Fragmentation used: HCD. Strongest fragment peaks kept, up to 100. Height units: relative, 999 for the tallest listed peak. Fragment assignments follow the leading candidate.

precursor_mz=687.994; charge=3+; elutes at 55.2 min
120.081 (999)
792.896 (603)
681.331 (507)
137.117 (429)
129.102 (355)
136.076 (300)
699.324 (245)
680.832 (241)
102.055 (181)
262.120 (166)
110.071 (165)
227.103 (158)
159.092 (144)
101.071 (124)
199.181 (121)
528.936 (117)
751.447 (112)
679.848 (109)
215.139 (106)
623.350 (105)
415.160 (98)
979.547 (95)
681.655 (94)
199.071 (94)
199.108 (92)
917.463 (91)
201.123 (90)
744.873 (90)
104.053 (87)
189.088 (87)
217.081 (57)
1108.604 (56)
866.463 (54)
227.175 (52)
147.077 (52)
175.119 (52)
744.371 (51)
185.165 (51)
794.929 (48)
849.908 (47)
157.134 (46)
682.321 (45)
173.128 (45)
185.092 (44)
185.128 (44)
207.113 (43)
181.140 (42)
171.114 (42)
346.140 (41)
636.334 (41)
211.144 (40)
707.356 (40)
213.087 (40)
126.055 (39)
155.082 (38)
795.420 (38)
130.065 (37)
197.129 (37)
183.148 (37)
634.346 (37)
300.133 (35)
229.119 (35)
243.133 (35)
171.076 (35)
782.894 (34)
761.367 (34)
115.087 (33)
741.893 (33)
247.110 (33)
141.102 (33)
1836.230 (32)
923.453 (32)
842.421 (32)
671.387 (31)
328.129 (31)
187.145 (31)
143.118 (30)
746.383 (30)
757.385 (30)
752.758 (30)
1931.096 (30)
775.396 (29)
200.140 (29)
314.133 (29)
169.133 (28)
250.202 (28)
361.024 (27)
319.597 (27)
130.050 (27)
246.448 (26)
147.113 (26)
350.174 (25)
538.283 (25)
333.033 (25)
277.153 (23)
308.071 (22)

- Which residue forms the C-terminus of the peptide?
  T (threonine).

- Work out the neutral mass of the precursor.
  In daltons, 2060.960, from (m/z − 1.00728) × 3.

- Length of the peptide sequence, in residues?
  Number of residues: 17.

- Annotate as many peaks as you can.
  y5 623.35 | y6 +K 751.45 | y7 +D 866.46 | y8 +L 979.55 | y9 +E 1108.60 | y10^2 +Y 636.33 | y11^2 +S 679.85 | y12^2 +E 744.37 | y13^2 +P 792.90 | y15^2 +FN 923.45 | b2 +ES 217.08 | y2-18 215.14 | b2-18 199.07 | b3-18 346.14 | a1 102.06 | a2 189.09 | parent-17^3 682.32 | int(PES) 314.13 | imm(F) 120.08 | imm(Y) 136.08 | y12^2+i 744.87

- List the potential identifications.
  ESFNPESYELDKSFRLT
Est. probability: 0.90

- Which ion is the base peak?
  The ion observed at m/z 120.081 is imm(F). It represents the immonium ion of phenylalanine.

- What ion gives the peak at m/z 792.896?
  Peak m/z 792.896 -> y13^2: the last 13 residues (PESYELDKSFRLT), charge 2+.